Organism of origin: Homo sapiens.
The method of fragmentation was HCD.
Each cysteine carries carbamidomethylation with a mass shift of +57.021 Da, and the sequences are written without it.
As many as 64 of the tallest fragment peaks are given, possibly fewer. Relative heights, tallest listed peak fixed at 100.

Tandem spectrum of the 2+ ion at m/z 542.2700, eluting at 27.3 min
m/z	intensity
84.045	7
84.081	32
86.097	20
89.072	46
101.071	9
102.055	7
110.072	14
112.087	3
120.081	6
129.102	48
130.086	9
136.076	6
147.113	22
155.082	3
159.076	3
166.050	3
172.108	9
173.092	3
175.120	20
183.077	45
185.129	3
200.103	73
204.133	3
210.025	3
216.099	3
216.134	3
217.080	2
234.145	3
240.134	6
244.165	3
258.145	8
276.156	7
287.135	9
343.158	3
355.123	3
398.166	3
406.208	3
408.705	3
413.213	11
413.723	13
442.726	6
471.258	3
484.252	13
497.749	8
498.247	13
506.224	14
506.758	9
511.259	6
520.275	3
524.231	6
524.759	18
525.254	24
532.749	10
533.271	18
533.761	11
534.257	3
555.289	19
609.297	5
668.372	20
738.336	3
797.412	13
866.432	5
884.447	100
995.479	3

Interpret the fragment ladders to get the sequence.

The precursor ion (m/z 542.2700, charge 2+) has a neutral mass of 1082.525 Da.

y series, read from the C-terminus, starting from water plus a proton (19.018):
y1 147.113: +128.095 = K
y2 276.156: +129.043 = a mass that would fit E
y3 413.213: +137.057 = H
y4 484.252: +71.039 = A
y5 555.289: +71.037 = A
y6 668.372: +113.083 = L/I
y7 797.412: +129.040 = E
y8 884.447: +87.035 = S
From the final y ion to the whole peptide (MH+): 199.09 = a gap that fits A + Q (order open)

The b-ion series, read from the N-terminus, with a start of 1.007 (one proton):
b2 200.103: +199.096 = a gap that fits A + Q (order open)
b3 287.135: +87.032 = S

Combined: {199.096}SELAAH{129.043}K. These steps give only the mass of each gap. Any L could be I.

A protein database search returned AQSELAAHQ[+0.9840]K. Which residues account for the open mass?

- AQ: calculated 199.096, observed 199.096
- Q[+0.9840]: calculated 129.043, observed 129.043
The whole peptide comes to 1082.536 Da, against 1082.525 measured.

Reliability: fairly high
Fragment annotation:
- immonium E-H2O, 84.045
- immonium K-NH3, 84.081
- immonium L/I, 86.097
- immonium Q, 101.071
- immonium E, 102.055
- immonium H, 110.072
- y1-H2O+, 129.102
- y1-NH3+, 130.086
- y1+, 147.113
- a2+, 172.108
- b2-NH3+, 183.077
- internal LA, 185.129
- b2+, 200.103
- internal QS, 216.099
- internal SE, 217.080
- y2-H2O+, 258.145
- y2+, 276.156
- b3+, 287.135
- b4-H2O+, 398.166
- y3+, 413.213
- y8++, 442.726
- y4+, 484.252
- y9-H2O++, 497.749
- y9-NH3++, 498.247
- y9++, 506.758
- parent-H2O++, 533.271
- parent-NH3++, 533.761
- y5+, 555.289
- y6+, 668.372
- y7+, 797.412
- y8-H2O+, 866.432
- y8+, 884.447
- y9-NH3+, 995.479